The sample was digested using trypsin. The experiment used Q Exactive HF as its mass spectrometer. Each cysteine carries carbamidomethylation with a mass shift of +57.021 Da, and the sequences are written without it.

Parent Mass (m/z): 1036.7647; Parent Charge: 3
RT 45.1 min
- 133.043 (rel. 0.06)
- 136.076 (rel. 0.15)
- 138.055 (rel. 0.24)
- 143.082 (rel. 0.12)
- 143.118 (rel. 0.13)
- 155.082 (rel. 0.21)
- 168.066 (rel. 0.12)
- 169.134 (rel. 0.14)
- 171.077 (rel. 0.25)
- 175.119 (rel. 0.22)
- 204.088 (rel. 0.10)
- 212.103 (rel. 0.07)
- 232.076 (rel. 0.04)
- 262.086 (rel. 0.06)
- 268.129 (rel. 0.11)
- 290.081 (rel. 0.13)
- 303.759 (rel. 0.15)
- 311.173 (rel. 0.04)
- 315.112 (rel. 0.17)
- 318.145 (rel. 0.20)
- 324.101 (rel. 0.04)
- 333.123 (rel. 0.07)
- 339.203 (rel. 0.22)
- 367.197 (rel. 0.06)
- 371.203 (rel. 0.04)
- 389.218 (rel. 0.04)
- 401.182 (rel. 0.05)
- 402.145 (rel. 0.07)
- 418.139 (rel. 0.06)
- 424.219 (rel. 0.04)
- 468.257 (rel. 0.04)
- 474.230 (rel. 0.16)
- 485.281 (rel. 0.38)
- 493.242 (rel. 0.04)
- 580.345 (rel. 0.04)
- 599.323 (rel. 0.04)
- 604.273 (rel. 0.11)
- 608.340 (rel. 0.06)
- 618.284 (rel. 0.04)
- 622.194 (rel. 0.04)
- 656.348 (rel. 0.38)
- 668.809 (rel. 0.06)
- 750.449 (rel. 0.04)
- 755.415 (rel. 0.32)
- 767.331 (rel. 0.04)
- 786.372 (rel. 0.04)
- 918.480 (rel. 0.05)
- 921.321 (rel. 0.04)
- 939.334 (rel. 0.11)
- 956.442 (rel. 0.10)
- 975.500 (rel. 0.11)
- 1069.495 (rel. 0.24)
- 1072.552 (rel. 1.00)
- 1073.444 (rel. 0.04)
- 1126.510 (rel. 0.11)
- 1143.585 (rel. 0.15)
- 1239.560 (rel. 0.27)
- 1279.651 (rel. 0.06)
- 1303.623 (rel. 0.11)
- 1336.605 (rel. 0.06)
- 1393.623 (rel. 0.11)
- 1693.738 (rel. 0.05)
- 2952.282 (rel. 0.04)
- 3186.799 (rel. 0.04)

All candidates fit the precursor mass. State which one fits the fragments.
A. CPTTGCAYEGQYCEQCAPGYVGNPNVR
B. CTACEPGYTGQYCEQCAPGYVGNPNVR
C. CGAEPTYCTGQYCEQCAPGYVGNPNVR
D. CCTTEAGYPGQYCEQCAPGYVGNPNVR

CTACEPGYTGQYCEQCAPGYVGNPNVR (B). The counts of b and y ions that match are 10 for A, 14 for B, 12 for C and 10 for D.

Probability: 99%
Fragment matches:
  133.043 a1
  136.076 Imm-Y
  155.082 int PG
  175.119 y1
  212.103 int NP
  232.076 int AC
  262.086 b2
  290.081 int CE
  311.173 int PNV
  315.112 b3-18
  318.145 int PGY
  324.101 int YC
  333.123 b3
  371.203 y3-17
  418.139 int CEQ
  468.257 y4-17
  485.281 y4
  599.323 y5
  604.273 int PGYTGQ
  622.194 b5
  656.348 y6
  755.415 y7
  918.480 y8
  921.321 b8-18
  939.334 b8
  975.500 y9
  1072.552 y10
  1143.585 y11
  1303.623 y12